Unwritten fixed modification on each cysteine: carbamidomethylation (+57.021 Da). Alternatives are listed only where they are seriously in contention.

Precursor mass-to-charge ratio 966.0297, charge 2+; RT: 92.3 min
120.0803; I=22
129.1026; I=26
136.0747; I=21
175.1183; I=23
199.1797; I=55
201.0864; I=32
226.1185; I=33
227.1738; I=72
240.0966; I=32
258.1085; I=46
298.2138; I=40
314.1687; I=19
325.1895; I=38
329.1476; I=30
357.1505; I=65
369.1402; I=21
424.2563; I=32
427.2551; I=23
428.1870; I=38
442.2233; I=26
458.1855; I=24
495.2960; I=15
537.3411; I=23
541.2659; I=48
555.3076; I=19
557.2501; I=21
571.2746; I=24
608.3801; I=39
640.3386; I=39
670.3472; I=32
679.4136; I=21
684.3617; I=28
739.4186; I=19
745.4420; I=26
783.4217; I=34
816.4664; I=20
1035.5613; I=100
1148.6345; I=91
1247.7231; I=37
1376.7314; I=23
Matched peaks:
- a2+, 199.1797
- AE internal, 201.0864
- PQ internal, 226.1185
- b2+, 227.1738
- EQ-H2O internal, 240.0966
- EQ internal, 258.1085
- b3+, 298.2138
- LAE internal, 314.1687
- y4+, 357.1505
- PQVV internal, 424.2563
- b4+, 427.2551
- y5+, 428.1870
- AEQE internal, 458.1855
- PQVVL internal, 537.3411
- y6+, 541.2659
- b5+, 555.3076
- y7+, 640.3386
- b6+, 684.3617
- y8+, 739.4186
- b7+, 783.4217
- y11+, 1035.5613
- y12+, 1148.6345
- y13+, 1247.7231
- y14+, 1376.7314
Top hit: LLAEQEVLAPQVVLAHGGS (confidence 0.99)
Molecular formula: C86H143N23O27 | Calculated monoisotopic mass: 1930.0524 Da | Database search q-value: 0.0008 | From protein: Alpha-mannosidase (Man2b1, F7FG85) | Position in protein: 869-887 | Specificity: one end was not made by the enzyme | Residues whose order the peaks leave open: A9-Q11, H16-S19

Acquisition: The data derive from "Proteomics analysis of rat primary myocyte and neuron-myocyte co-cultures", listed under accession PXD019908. Material from Rattus norvegicus was analysed. The study asks how sympathetic neurons affect cardiomyocyte network dynamics and conduction, using neonatal rat cardiomyocyte monocultures and sympathetic stellate neuron–cardiomyocyte co-cultures. Label-free proteomics compared co-cultures with myocyte monocultures. Only the co-culture runs are in this set. Peptides were generated by digestion with trypsin. The mass spectrometer used for acquisition was Q Exactive.